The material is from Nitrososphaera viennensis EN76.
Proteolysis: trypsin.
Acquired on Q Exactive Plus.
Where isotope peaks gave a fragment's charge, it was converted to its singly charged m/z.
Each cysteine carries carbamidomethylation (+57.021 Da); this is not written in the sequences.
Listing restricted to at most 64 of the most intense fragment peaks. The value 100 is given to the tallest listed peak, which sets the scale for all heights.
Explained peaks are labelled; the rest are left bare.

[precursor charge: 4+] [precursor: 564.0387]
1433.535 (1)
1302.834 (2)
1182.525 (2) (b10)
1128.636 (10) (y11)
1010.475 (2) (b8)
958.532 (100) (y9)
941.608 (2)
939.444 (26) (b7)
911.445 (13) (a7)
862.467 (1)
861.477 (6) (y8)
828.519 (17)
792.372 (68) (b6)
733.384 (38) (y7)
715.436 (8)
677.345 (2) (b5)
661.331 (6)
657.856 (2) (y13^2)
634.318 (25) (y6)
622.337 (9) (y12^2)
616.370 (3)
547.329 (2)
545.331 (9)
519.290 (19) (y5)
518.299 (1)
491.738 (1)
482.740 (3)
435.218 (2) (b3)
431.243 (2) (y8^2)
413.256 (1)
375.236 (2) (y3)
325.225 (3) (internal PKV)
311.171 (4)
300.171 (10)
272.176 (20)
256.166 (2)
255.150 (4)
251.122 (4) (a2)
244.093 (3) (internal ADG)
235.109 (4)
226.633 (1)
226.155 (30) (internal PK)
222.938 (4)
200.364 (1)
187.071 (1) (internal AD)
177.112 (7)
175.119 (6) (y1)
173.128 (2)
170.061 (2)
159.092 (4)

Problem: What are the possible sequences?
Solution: MFRIEDFADGLPKVDGSSIR
Certainty: almost certain

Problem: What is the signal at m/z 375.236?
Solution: What appears at m/z 375.236 is y3, namely the last 3 residues (SIR), charge 1+.